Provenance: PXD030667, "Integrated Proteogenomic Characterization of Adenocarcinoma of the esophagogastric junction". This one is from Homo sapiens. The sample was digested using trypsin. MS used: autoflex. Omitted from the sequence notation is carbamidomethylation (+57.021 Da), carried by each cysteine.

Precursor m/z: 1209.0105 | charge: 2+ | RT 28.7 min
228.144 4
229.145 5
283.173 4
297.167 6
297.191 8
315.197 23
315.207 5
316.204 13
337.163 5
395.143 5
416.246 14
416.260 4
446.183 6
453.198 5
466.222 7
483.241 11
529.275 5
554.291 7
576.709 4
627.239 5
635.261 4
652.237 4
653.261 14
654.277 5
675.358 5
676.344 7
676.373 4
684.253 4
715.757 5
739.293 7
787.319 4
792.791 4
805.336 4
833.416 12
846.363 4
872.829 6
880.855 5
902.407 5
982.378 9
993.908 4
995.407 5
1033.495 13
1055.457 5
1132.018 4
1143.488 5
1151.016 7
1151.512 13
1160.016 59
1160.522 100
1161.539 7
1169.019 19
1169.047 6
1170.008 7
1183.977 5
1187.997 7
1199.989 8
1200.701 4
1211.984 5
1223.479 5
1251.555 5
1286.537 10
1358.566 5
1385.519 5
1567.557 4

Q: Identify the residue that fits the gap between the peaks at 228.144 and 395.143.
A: The interval measures 166.999 and matches serine (S) with phosphorylation, residue mass 166.998.

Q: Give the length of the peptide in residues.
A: It contains 22 residues.

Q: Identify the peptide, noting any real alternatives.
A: RAS(ph)WASENGETDAEGTQMTPAK
Confidence: 0.95

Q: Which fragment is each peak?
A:
  228.144 b2
  297.167 b3-H3PO4
  297.191 y3-H2O
  315.207 y3
  395.143 b3
  416.246 y4
  483.241 b4-H3PO4
  529.275 y5-H2O
  554.291 b5-H3PO4
  675.358 y6
  684.253 b12-NH3++
  739.293 b6
  792.791 b14++
  833.416 y8
  982.378 b8
  1033.495 y10
  1160.016 p-H3PO4++
  1160.522 p-H3PO4++ iso1
  1199.989 p-H2O++
  1286.537 b12-H3PO4
  1567.557 b14-NH3

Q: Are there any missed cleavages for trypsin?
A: 1; cleavage was missed after R1.

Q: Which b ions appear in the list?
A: b2, b3, b6, b8 and b14.